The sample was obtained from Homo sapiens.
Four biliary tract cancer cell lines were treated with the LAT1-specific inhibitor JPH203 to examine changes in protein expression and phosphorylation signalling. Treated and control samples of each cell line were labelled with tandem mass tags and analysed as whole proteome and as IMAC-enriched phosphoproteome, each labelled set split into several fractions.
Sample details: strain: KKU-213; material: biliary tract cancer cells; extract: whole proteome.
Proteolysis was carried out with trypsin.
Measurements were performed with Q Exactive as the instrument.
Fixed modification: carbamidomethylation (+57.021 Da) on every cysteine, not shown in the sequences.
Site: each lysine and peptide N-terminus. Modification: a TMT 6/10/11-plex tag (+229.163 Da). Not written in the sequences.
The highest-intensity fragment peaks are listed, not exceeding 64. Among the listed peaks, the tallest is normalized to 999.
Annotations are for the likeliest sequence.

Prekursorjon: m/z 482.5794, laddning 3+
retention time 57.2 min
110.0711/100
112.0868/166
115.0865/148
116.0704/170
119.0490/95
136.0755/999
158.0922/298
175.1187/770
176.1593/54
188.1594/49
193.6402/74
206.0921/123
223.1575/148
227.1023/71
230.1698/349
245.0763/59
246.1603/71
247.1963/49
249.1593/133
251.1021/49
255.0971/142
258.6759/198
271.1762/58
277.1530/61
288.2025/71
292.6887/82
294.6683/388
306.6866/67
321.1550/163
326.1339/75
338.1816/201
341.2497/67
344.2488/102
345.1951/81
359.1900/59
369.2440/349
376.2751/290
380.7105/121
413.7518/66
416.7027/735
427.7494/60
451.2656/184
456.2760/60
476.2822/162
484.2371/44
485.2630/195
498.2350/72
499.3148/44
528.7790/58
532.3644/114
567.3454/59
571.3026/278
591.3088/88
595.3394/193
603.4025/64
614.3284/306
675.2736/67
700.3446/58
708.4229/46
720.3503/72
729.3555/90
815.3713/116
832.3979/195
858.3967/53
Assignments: R-NH3 immonium 112.0868 | Y immonium 136.0755 | y1-NH3 158.0922 | y1 175.1187 | b1 2+ 193.6402 | intact tag 230.1698 | internal DE 245.0763 | internal YL-CO 249.1593 | internal YL 277.1530 | b3 2+ 294.6683 | y2-NH3 321.1550 | y2 338.1816 | b4 2+ 359.1900 | b5 2+ 416.7027 | y3 451.2656 | b2-NH3 456.2760 | b6 2+ 498.2350 | b3-NH3 571.3026 | y4 614.3284 | b4-NH3 700.3446 | y5 729.3555 | b5-NH3 815.3713 | b5 832.3979 | y6 858.3967
Proposed sequence: RSDEDYLYR (0.99)
Modified residues: only the fixed ones; Elemental formula: C60[13C]4H97N16[15N]O21; Mass error: +1.0 ppm; Bonds covered: 7 of 8; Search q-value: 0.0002; Source protein: NADPH--cytochrome P450 reductase (POR, P16435); Location: 568-576; Species: Homo sapiens; Observed mass: 1444.716 Da